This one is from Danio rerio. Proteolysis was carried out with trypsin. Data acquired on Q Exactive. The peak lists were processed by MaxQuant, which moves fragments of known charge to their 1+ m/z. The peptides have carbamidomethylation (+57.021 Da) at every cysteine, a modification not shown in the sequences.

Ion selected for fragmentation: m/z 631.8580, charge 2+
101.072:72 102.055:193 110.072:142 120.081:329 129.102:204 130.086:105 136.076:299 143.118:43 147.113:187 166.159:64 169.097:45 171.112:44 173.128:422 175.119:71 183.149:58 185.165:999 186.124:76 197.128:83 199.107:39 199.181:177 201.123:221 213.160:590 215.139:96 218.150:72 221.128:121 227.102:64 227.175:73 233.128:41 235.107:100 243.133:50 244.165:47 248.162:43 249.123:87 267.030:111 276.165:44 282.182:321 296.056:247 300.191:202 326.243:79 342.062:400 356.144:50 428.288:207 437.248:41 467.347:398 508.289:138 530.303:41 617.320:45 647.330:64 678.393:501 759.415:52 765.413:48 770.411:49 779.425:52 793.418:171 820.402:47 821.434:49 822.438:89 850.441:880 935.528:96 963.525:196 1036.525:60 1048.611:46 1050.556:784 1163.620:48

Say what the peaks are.
136.08 = Y immonium, 143.12 = int(IG-CO), 171.11 = int(IG), 173.13 = int(LS-CO), 185.17 = a2, 201.12 = int(LS), 213.16 = b2, 282.18 = b3-H2O, 300.19 = b3, 437.25 = y3, 508.29 = y4, 678.39 = y6, 793.42 = y7, 850.44 = y8, 963.53 = y9, 1050.56 = y10

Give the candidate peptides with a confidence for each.
VLSIGDGIARVY, probability 99%

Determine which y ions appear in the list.
y3, y4, y6, y7, y8, y9 and y10.

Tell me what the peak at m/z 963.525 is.
Peak m/z 963.525 -> y9: the last 9 residues (IGDGIARVY), charge 1+.